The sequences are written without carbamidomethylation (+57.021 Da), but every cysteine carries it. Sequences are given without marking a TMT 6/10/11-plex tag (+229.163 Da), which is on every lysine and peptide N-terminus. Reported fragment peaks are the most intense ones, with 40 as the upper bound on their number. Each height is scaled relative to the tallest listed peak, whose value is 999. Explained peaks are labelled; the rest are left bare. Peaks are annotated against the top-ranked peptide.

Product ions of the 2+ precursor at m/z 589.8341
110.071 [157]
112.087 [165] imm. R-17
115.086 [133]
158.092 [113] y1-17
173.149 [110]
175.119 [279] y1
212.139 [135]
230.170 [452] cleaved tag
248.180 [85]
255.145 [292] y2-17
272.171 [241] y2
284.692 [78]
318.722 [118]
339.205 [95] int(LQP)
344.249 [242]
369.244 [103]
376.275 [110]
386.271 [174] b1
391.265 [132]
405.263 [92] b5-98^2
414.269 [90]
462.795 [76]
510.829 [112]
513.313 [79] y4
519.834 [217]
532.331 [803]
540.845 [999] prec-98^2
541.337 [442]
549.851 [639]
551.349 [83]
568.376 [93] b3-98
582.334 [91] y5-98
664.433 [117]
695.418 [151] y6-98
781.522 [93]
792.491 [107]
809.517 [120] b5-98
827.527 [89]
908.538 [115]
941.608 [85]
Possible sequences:
#1 RLS(ph)LQPR (99%)
Chemical formula: C45[13C]4H89N15[15N]O15P
Theoretical neutral mass: 1177.6535 Da
Matched intensity: 43%
Bonds covered: 4 of 6
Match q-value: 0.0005
From protein: Pleckstrin homology domain-containing family A member 6 (PLEKHA6, Q9Y2H5)
Location: 446-452
Observed mass: 1177.654 Da

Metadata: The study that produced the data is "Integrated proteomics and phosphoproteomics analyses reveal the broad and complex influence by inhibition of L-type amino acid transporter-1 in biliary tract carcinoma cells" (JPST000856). Sample from Homo sapiens. Sample conditions: strain: HuCCT1; material: biliary tract cancer cells; extract: IMAC phosphopeptide enrichment. Protein digestion was performed with trypsin. The mass spectrometer was Q Exactive.